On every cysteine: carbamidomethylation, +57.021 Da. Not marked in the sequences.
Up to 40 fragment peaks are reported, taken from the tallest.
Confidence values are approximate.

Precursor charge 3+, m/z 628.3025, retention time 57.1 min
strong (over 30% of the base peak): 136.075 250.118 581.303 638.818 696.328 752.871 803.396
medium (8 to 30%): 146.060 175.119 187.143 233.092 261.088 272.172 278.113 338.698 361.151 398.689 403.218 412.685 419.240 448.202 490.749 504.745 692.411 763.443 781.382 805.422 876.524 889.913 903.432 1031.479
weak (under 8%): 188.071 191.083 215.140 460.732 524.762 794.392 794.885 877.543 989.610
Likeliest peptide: NYTLDDLQDETRFPR
Confidence: almost certain, 99%
Modified residues: none
Calculated monoisotopic mass: 1881.8857 Da
Source protein: Oxidoreductase molybdopterin-binding domain-containing protein (ASPBRDRAFT_173972, A0A1L9UNY7)
Position in protein: 215-229
Protein's organism: Aspergillus brasiliensis
Precursor neutral mass: 1881.886 Da
Stretches of unproven order: N1-Y2, T11-R12
Ions assigned: imm. Y 136.075; y1+ 175.119; internal TL-CO 187.143; internal TL 215.140; a2+ 250.118; b2-NH3+ 261.088; y2+ 272.172; b2+ 278.113; y5++ 338.698; b3-H2O+ 361.151; y6++ 403.218; y3+ 419.240; y7++ 460.732; y8++ 524.762; y9++ 581.303; y10++ 638.818; y11++ 696.328; y12++ 752.871; y13-H2O++ 794.392; y13-NH3++ 794.885; y13++ 803.396; y7-NH3+ 903.432; y8-NH3+ 1031.479
Likely also present: DGQTREHALLAFTLGVR, charge 3, m/z 628.67; its peaks: y6+ 692.411; y7+ 763.443; y8+ 876.524; y9+ 989.610

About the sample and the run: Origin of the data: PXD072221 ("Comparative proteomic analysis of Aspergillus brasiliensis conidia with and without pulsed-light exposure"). Species sampled: Aspergillus brasiliensis CBS 101740. Sample conditions: strain: CBS 101740; material: conidia; treatment: pulsed light; dose: 1.24 J/cm2. Proteins were cut into peptides with trypsin. These spectra were measured on Q Exactive HF.